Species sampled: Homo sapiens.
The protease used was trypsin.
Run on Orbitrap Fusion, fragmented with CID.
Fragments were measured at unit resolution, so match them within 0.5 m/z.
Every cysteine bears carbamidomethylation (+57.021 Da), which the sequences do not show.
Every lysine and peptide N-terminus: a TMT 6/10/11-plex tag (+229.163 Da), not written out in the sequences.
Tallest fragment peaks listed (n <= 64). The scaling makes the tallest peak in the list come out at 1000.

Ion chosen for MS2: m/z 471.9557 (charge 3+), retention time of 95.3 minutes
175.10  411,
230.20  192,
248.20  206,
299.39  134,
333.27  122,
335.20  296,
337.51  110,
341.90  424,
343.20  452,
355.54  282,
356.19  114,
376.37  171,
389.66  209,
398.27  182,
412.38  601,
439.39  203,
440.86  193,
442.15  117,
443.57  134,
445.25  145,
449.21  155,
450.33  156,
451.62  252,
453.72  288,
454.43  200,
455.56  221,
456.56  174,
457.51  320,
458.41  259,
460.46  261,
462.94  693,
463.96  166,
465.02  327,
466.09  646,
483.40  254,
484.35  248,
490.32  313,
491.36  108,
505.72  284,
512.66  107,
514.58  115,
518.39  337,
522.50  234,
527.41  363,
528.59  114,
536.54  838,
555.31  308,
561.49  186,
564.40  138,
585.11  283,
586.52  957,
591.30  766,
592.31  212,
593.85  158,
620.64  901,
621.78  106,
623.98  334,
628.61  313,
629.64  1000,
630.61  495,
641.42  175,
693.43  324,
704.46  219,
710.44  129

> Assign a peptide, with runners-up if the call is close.
RGGPILTFPAR [99%]

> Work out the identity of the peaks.
620.64 is b10++, 536.54 is b8++, 591.30 is y5, 462.94 is b7++, 466.09 is p-H2O+++, 412.38 is b6++, 343.20 is y3, 175.10 is y1, 490.32 is y4, 585.11 is b9++, 704.46 is y6, 592.31 is y5 isotope, 299.39 is b4++, 710.44 is b5, 491.36 is y4 isotope

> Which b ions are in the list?
b4, b5, b6, b7, b8, b9 and b10.

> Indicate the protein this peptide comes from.
Kalirin (KALRN, O60229), residues 53 to 63 (shared; other genes: 1).

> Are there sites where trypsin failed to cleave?
1, after R1.

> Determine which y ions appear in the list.
y1, y3, y4, y5 and y6.